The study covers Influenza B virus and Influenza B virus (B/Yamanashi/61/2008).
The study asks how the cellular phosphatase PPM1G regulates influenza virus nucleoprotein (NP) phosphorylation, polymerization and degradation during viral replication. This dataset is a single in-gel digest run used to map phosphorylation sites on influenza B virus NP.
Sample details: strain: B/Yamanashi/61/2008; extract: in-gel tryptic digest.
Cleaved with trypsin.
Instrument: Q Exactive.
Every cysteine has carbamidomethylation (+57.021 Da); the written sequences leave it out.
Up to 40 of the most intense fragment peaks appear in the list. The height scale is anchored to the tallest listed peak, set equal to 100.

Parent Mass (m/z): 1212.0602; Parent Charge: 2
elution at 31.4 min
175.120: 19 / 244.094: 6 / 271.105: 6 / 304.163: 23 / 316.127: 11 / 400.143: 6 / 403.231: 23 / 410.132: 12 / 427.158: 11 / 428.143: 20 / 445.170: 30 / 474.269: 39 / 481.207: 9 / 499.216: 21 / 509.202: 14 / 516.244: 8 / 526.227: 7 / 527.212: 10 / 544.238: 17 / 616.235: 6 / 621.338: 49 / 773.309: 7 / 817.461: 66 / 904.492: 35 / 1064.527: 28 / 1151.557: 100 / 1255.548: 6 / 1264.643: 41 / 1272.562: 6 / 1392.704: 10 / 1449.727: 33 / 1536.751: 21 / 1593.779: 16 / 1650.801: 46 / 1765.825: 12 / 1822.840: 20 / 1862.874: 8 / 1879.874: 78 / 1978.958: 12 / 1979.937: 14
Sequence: SGGNEVGGDGGSGQISCSPVFAVER - confident, 99%
Modified residues: only the fixed ones | Elemental formula: C98H155N31O39S | Bond coverage: 20 of 24 | From protein: Nucleoprotein (NP, A0A482JQU0) | Position in protein: 448-472 | Species: Influenza B | Precursor neutral mass: 2422.106 Da | Order taken from the database: S1-N4, P19-V20
Identified fragments:
175.120: 19 y1 / 244.094: 6 int. NE / 271.105: 6 ? / 304.163: 23 y2 / 316.127: 11 b4 / 400.143: 6 ? / 403.231: 23 y3 / 410.132: 12 ? / 427.158: 11 b5-H2O / 428.143: 20 b5-NH3 / 445.170: 30 b5 / 474.269: 39 y4 / 481.207: 9 ? / 499.216: 21 ? / 509.202: 14 ? / 516.244: 8 a6 / 526.227: 7 b6-H2O / 527.212: 10 b6-NH3 / 544.238: 17 b6 / 616.235: 6 ? / 621.338: 49 y5 / 773.309: 7 b9 / 817.461: 66 y7 / 904.492: 35 y8 / 1064.527: 28 y9 / 1151.557: 100 y10 / 1255.548: 6 ? / 1264.643: 41 y11 / 1272.562: 6 b15 / 1392.704: 10 y12 / 1449.727: 33 y13 / 1536.751: 21 y14 / 1593.779: 16 y15 / 1650.801: 46 y16 / 1765.825: 12 y17 / 1822.840: 20 y18 / 1862.874: 8 ? / 1879.874: 78 y19 / 1978.958: 12 ? / 1979.937: 14 ?